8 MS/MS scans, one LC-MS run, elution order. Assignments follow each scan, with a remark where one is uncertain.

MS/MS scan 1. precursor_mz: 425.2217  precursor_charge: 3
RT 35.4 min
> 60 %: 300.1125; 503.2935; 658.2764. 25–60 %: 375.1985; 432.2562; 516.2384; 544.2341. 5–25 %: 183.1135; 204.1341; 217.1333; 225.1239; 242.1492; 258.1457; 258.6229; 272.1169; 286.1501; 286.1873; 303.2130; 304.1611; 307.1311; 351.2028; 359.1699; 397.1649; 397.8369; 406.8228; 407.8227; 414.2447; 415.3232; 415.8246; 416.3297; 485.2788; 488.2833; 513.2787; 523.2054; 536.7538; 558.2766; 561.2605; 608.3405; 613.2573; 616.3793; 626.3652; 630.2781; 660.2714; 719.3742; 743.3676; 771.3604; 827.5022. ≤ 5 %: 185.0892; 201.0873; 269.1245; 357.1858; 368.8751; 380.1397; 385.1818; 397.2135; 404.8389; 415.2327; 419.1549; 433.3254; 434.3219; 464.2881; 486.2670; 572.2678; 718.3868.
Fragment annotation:
| m/z | ion |
|---|---|
| 303.2130 | y2 |
| 432.2562 | y3 |
| 503.2935 | y4 |
| 616.3793 | y5 |
| 300.1125 | b2 |
| 397.1649 | b3 |
| 544.2341 | b4 |
| 658.2764 | b5 |
| 771.3604 | b6 |
| 286.1873 | y2-NH3 |
| 414.2447 | y3-H2O |
| 415.2327 | y3-NH3 |
| 485.2788 | y4-H2O |
| 486.2670 | y4-NH3 |
| 380.1397 | b3-NH3 |
| 272.1169 | a2 |
| 516.2384 | a4 |
| 630.2781 | a5 |
| 743.3676 | a6 |
| 201.0873 | internal AE |
| 286.1501 | internal ER |
| 357.1858 | internal AER |
| 359.1699 | internal PFN |
Proposed sequence: C[+39.9949]RPFNLAERK
Estimated probability: 75%

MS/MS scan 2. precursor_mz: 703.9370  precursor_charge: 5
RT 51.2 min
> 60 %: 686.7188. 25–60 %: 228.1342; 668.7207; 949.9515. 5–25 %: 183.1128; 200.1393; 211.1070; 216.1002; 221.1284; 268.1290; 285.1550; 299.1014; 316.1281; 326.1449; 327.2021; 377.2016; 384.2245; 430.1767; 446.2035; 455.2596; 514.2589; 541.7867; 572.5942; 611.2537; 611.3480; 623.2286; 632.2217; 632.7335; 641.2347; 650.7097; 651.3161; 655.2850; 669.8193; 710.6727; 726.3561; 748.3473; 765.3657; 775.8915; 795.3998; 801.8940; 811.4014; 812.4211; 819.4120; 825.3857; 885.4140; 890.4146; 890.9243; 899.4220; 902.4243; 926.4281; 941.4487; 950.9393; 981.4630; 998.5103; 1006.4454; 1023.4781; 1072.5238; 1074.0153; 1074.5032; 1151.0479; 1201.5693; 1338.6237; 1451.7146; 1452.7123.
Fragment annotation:
| m/z | ion |
|---|---|
| 377.2016 | y3 |
| 514.2589 | y4 |
| 651.3161 | y5 |
| 765.3657 | y6 |
| 902.4243 | y7 |
| 1072.5238 | y9 |
| 1201.5693 | y10 |
| 1338.6237 | y11 |
| 669.8193 | y11^2+ |
| 1451.7146 | y12 |
| 726.3561 | y12^2+ |
| 775.8915 | y13^2+ |
| 819.4120 | y14^2+ |
| 899.4220 | y15^2+ |
| 949.9515 | y16^2+ |
| 1023.4781 | y17^2+ |
| 1074.0153 | y18^2+ |
| 228.1342 | b2 |
| 327.2021 | b3 |
| 455.2596 | b4 |
| 611.3480 | b5 |
| 812.4211 | b7 |
| 998.5103 | b8 |
| 890.4146 | y15-H2O^2+ |
| 211.1070 | b2-NH3 |
| 795.3998 | b7-NH3 |
| 981.4630 | b8-NH3 |
| 200.1393 | a2 |
| 285.1550 | internal QK[+27.9949] |
| 316.1281 | internal WE |
| 384.2245 | internal VQK[+27.9949] |
| 890.9243 | y15-H2O^2+ isotope |
| 1452.7123 | y12 isotope |
Proposed sequence: LNVQK[+27.9949]SNWEAGNTFTC[+57.0215]SVLHEGLHNHHTEK
Estimated probability: 85%
Theoretical neutral mass: 3514.6436 Da; Precursor error: +1.4 ppm

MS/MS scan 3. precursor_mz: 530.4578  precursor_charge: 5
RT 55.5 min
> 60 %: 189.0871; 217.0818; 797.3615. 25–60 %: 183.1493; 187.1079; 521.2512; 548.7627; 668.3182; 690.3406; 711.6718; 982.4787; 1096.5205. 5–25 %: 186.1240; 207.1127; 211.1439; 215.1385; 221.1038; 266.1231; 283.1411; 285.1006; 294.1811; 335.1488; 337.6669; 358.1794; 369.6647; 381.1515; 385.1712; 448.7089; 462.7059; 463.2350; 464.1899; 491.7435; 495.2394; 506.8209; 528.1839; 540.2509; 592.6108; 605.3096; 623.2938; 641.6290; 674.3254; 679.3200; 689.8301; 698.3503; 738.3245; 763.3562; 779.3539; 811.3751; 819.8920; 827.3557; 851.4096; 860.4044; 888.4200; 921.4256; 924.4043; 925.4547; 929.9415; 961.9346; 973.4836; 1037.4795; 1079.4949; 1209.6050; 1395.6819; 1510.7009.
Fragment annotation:
| m/z | ion |
|---|---|
| 335.1488 | y2 |
| 521.2512 | y3 |
| 668.3182 | y4 |
| 797.3615 | y5 |
| 925.4547 | y6 |
| 463.2350 | y6^2+ |
| 982.4787 | y7 |
| 491.7435 | y7^2+ |
| 1096.5205 | y8 |
| 548.7627 | y8^2+ |
| 1209.6050 | y9 |
| 605.3096 | y9^2+ |
| 1395.6819 | y10 |
| 698.3503 | y10^2+ |
| 1510.7009 | y11 |
| 819.8920 | y12^2+ |
| 888.4200 | y13^2+ |
| 592.6108 | y13^3+ |
| 961.9346 | y14^2+ |
| 641.6290 | y14^3+ |
| 679.3200 | y15^3+ |
| 711.6718 | y16^3+ |
| 187.1079 | b2 |
| 779.3539 | y5-H2O |
| 1079.4949 | y8-NH3 |
| 540.2509 | y8-NH3^2+ |
| 689.8301 | y10-NH3^2+ |
| 811.3751 | y12-NH3^2+ |
| 929.9415 | y14-CH4SO^2+ |
| 385.1712 | b4-H2O |
| 183.1493 | internal LP-CO |
| 186.1240 | internal GK |
| 189.0871 | internal SE-CO |
| 211.1439 | internal LP |
| 217.0818 | internal SE |
| 266.1231 | internal HQ |
| 285.1006 | internal M[+15.9949]H |
| 358.1794 | internal PIM[+15.9949] |
| 381.1515 | internal HQD |
| 495.2394 | internal PIM[+15.9949]H |
| 528.1839 | internal M[+15.9949]HQD |
| 623.2938 | internal PIM[+15.9949]HQ |
| 738.3245 | internal PIM[+15.9949]HQD |
Proposed sequence: SVSELPIM[+15.9949]HQDWLNGKEFK[+58.0055]C[+57.0215]R
Estimated probability: 75%

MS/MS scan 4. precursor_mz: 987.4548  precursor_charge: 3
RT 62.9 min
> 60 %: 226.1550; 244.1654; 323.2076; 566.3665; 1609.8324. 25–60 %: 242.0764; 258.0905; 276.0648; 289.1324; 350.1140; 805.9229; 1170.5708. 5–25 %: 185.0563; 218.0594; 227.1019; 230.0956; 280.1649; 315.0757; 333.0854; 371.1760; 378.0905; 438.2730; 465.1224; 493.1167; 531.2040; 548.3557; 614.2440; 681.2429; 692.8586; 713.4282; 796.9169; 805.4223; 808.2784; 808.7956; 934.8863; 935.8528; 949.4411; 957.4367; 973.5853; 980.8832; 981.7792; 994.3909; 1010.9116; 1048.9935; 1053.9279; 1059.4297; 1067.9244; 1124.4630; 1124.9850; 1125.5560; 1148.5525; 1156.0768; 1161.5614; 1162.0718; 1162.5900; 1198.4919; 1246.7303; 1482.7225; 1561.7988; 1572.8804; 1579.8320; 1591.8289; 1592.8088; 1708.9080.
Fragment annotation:
| m/z | ion |
|---|---|
| 244.1654 | y2 |
| 566.3665 | y5 |
| 713.4282 | y6 |
| 973.5853 | y8 |
| 1246.7303 | y11 |
| 1609.8324 | y14 |
| 805.4223 | y14^2+ |
| 1708.9080 | y15 |
| 1170.5708 | y20^2+ |
| 276.0648 | b2 |
| 333.0854 | b3 |
| 493.1167 | b4 |
| 808.2784 | b13^2+ |
| 994.3909 | b17^2+ |
| 1067.9244 | b18^2+ |
| 1124.4630 | b19^2+ |
| 226.1550 | y2-H2O |
| 1591.8289 | y14-H2O |
| 1592.8088 | y14-NH3 |
| 796.9169 | y14-NH3^2+ |
| 1161.5614 | y20-H2O^2+ |
| 1162.0718 | y20-NH3^2+ |
| 315.0757 | b3-H2O |
| 935.8528 | b16-H2O^2+ |
| 465.1224 | a4 |
| 981.7792 | precursor-NH3^3+ |
| 218.0594 | internal C[+57.0215]G |
| 230.0956 | internal PC[+57.0215]-CO |
| 258.0905 | internal PC[+57.0215] |
| 289.1324 | internal C[+57.0215]K |
| 323.2076 | internal PPK |
| 371.1760 | internal PC[+57.0215]I |
| 378.0905 | internal C[+57.0215]GC[+57.0215] |
| 531.2040 | internal PC[+57.0215]IC[+57.0215] |
| 805.9229 | y14^2+ isotope |
Proposed sequence: DC[+57.0215]GC[+57.0215]KPC[+57.0215]IC[+57.0215]TVPEVSSVFIFPPKPK with a calcium ion in place of two protons (+37.947 Da); the site is not settled
Estimated probability: 90%

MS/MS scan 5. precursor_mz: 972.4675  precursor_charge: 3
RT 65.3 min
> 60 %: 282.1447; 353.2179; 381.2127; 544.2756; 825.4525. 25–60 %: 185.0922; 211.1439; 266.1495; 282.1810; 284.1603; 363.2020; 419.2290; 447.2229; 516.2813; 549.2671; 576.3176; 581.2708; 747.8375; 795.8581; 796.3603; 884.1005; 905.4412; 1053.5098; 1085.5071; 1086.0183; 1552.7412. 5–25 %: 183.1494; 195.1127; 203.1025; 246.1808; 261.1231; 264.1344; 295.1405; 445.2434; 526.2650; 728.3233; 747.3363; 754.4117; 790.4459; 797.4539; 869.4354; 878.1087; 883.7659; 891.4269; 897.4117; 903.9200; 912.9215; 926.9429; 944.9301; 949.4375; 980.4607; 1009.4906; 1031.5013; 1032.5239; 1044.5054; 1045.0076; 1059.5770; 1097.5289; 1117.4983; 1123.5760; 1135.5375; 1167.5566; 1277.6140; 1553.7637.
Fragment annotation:
| m/z | ion |
|---|---|
| 246.1808 | y2 |
| 576.3176 | y5 |
| 790.4459 | y7 |
| 1085.5071 | y21^2+ |
| 203.1025 | b2 |
| 1167.5566 | y23-H3PO4^2+ |
| 185.0922 | b2-H2O |
| 282.1447 | b3-H2O |
| 1086.0183 | y21^2+ isotope |
Proposed sequence: TTPPSVYPLAPGC[+57.0215]GDTT[+79.9663]GSSVTLGC[+57.0215]LVK
Estimated probability: 15%
Alternatives: TTPPSVYPLAPGC[+57.0215]GDT[+79.9663]TGSSVTLGC[+57.0215]LVK (confidence 10%); TTPPSVYPLAPGC[+57.0215]GDTTGS[+79.9663]SVTLGC[+57.0215]LVK (confidence 10%); TTPPSVYPLAPGC[+57.0215]GDTTGSS[+79.9663]VTLGC[+57.0215]LVK (confidence 10%)
Localization is not certain.

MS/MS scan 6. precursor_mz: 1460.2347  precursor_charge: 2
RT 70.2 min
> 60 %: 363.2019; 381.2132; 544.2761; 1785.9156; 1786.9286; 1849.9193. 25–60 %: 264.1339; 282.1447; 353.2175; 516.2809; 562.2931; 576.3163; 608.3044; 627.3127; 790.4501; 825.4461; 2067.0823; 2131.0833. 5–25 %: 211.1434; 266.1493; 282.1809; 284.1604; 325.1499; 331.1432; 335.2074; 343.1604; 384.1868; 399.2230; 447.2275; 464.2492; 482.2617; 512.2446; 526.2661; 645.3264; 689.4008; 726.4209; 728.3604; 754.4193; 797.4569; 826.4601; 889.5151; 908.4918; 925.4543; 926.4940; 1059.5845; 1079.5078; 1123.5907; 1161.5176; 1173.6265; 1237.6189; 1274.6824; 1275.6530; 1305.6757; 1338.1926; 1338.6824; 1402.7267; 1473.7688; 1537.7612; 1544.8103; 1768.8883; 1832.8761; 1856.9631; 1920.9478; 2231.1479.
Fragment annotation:
| m/z | ion |
|---|---|
| 576.3163 | y5 |
| 689.4008 | y6 |
| 790.4501 | y7 |
| 889.5151 | y8 |
| 1123.5907 | y10 |
| 1237.6189 | y11 |
| 1338.6824 | y12 |
| 1537.7612 | y14 |
| 1849.9193 | y18 |
| 925.4543 | y18^2+ |
| 1920.9478 | y19 |
| 2131.0833 | y21 |
| 343.1604 | b3 |
| 1059.5845 | y10-CH4SO |
| 1173.6265 | y11-CH4SO |
| 1274.6824 | y12-CH4SO |
| 1402.7267 | y13-CH4SO |
| 1473.7688 | y14-CH4SO |
| 1544.8103 | y15-CH4SO |
| 1785.9156 | y18-CH4SO |
| 1832.8761 | y18-NH3 |
| 2067.0823 | y21-CH4SO |
| 325.1499 | b3-H2O |
| 608.3044 | b6-H2O |
| 264.1339 | internal PPS-H2O |
| 266.1493 | internal PSV-H2O |
| 282.1447 | internal PPS |
| 282.1809 | internal PLA |
| 284.1604 | internal PSV |
| 331.1432 | internal LGC[+57.0215] |
| 381.2132 | internal PPSV |
| 384.1868 | internal PGSAA |
| 512.2446 | internal PGSAAQ |
| 544.2761 | internal PPSVY |
| 1786.9286 | y18-CH4SO isotope |
Proposed sequence: [+43.0058]-TTPPSVYPLAPGSAAQTNSM[+15.9949]VTLGC[+57.0215]LVK
Estimated probability: 35%

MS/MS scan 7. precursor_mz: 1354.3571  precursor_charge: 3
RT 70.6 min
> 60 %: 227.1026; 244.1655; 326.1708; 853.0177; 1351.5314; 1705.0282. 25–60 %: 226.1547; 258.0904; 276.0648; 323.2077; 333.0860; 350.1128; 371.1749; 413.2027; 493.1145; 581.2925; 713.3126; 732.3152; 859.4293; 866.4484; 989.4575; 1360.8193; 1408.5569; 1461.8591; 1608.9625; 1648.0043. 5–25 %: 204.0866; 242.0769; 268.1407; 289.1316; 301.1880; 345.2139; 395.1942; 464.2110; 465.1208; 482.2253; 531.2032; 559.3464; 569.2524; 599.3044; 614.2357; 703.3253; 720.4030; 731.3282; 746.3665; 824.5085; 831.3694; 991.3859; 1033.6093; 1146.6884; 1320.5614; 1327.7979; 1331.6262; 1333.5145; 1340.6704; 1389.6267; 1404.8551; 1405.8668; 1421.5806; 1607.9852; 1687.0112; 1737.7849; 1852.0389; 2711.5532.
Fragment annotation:
| m/z | ion |
|---|---|
| 244.1655 | y2 |
| 345.2139 | y3 |
| 559.3464 | y5 |
| 1607.9852 | y14 |
| 1705.0282 | y15 |
| 853.0177 | y15^2+ |
| 276.0648 | b2 |
| 333.0860 | b3 |
| 493.1145 | b4 |
| 991.3859 | b8 |
| 1351.5314 | b11 |
| 226.1547 | y2-H2O |
| 1687.0112 | y15-H2O |
| 1333.5145 | b11-H2O |
| 1331.6262 | b23-NH3^2+ |
| 465.1208 | a4 |
| 323.2077 | internal PPK |
| 326.1708 | internal VPE |
| 371.1749 | internal PC[+57.0215]I |
| 413.2027 | internal PEVS |
| 531.2032 | internal PC[+57.0215]IC[+57.0215] |
| 599.3044 | internal PEVSSV |
| 720.4030 | internal PPKPK[+57.0215]D |
Proposed sequence: DC[+57.0215]GC[+57.0215]KPC[+57.0215]IC[+57.0215]TVPEVSSVFIFPPKPK[+57.0215]DVLTITLTPK
Estimated probability: 20%
Alternatives: DC[+57.0215]GC[+57.0215]KPC[+57.0215]IC[+57.0215]TVPEVSSVFIFPPK[+57.0215]PKDVLTITLTPK (confidence 15%)
Localization is not certain.

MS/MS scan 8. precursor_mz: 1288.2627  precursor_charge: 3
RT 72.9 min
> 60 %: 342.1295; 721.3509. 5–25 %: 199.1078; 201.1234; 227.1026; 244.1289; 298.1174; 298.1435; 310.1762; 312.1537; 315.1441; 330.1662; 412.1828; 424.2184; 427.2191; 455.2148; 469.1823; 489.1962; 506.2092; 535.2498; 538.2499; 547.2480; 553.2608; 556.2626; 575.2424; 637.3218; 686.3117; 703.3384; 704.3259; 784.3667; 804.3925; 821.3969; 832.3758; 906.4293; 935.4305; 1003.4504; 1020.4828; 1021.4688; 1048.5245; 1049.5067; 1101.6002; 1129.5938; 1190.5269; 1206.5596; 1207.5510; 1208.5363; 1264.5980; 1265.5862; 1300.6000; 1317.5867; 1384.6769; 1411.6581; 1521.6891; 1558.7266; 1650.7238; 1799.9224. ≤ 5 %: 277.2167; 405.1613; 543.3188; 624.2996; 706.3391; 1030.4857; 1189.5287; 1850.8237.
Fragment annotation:
| m/z | ion |
|---|---|
| 310.1762 | y2 |
| 424.2184 | y3 |
| 553.2608 | y4 |
| 624.2996 | y5 |
| 721.3509 | y6 |
| 906.4293 | y8 |
| 1021.4688 | y9 |
| 1207.5510 | y10 |
| 1521.6891 | y12 |
| 1650.7238 | y13 |
| 1850.8237 | y15 |
| 244.1289 | b2 |
| 543.3188 | b5 |
| 804.3925 | b7 |
| 935.4305 | b8 |
| 1048.5245 | b9 |
| 1264.5980 | b11 |
| 1411.6581 | b12 |
| 706.3391 | b12^2+ |
| 1558.7266 | b13 |
| 535.2498 | y4-H2O |
| 703.3384 | y6-H2O |
| 704.3259 | y6-NH3 |
| 832.3758 | y7-NH3 |
| 1003.4504 | y9-H2O |
| 1189.5287 | y10-H2O |
| 1190.5269 | y10-NH3 |
| 1317.5867 | y11-H2O |
| 227.1026 | b2-NH3 |
| 201.1234 | internal SL |
| 312.1537 | internal ITD-H2O |
| 315.1441 | internal WQ |
| 330.1662 | internal ITD |
| 342.1295 | internal PED |
| 405.1613 | internal C[+57.0215]MI |
| 412.1828 | internal PAEN |
| 455.2148 | internal PEDI |
| 489.1962 | internal FPED |
| 506.2092 | internal LTC[+57.0215]M |
| 556.2626 | internal PEDIT |
| 575.2424 | internal PAENY |
Proposed sequence: DKVSLTC[+57.0215]MITDFFPEDITVEWQWN[+0.9840]GQPAENYK
Estimated probability: 85%
Alternatives: DKVSLTC[+57.0215]MITDFFPEDITVEWQ[+0.9840]WNGQPAENYK (confidence 5%)
Localization is not certain.
Theoretical neutral mass: 3861.7542 Da; Precursor error: +3.1 ppm

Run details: The sample was sourced from Homo sapiens. FLAG-M2 magnetic bead immunoprecipitation; on-bead urea denaturation, TCEP reduction, chloroacetamide alkylation, LysC/trypsin digestion, C18 stage tip cleanup (SP3 for detergent-containing samples); LC-MS/MS on Q Exactive. Recorded for this sample: strain: HUDEP-2. Cleavage enzyme: trypsin. Note that the data were acquired on Q Exactive with HCD fragmentation.